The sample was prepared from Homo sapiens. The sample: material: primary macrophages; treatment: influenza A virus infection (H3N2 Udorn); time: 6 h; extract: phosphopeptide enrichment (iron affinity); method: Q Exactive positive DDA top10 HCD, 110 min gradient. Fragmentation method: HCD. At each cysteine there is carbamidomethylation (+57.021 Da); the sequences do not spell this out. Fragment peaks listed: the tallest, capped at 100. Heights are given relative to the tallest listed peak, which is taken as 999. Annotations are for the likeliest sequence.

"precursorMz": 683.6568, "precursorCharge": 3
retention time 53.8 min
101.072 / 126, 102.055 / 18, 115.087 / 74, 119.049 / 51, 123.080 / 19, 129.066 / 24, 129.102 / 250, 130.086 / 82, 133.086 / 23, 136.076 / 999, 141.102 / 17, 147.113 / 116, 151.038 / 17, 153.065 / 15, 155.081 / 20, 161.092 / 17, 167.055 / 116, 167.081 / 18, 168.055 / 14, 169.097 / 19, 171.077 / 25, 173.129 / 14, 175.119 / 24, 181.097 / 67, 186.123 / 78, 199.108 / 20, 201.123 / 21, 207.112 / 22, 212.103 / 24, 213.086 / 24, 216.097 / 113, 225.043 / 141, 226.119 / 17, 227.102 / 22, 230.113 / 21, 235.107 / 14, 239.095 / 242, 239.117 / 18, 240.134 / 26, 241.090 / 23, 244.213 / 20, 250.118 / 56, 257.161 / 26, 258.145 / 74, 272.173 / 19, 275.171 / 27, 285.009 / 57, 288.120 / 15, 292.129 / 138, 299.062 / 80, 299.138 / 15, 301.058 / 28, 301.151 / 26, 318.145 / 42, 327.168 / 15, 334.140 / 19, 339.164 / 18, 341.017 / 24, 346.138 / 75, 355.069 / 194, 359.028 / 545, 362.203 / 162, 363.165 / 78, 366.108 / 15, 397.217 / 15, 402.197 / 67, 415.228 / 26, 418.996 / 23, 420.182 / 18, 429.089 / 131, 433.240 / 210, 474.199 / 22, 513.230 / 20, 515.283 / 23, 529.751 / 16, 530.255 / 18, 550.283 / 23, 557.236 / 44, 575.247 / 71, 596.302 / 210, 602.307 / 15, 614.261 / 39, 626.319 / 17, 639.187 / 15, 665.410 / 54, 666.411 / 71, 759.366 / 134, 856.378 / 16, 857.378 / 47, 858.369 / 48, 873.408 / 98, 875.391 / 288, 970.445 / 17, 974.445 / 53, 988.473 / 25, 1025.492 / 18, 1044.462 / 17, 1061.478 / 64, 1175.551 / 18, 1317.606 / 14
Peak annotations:
147.113  y1
275.171  y2
362.203  y3
433.240  y4
596.302  y5
759.366  y6
873.408  y7
974.445  y8
1061.478  y9
346.138  b3
474.199  b4
575.247  b5
875.391  b8
988.473  b9
129.102  y1-H2O
130.086  y1-NH3
257.161  y2-H2O
258.145  y2-NH3
415.228  y4-H2O
856.378  y7-NH3
1044.462  y9-NH3
557.236  b5-H2O
614.261  b6-H2O
857.378  b8-H2O
858.369  b8-NH3
155.081  a2
318.145  a3
173.129  internal-IS-CO
186.123  internal-GK
201.123  internal-IS
207.112  internal-AY-CO
212.103  internal-QT-H2O
216.097  internal-TN
230.113  internal-QT
235.107  internal-AY
292.129  internal-YQ
301.151  internal-GKD
363.165  internal-AYQ
402.197  internal-TGKD
101.072  immonium Q
136.076  immonium Y
Candidate sequences:
* [Gln->pyro-Glu]-QAYQTGKDISTNYYASQK	99%
Mods: cyclisation to pyroglutamate on the N-terminus
Source protein: Endoplasmin (HSP90B1, P14625)
Position in protein: 665-682
Precursor neutral mass: 2047.949 Da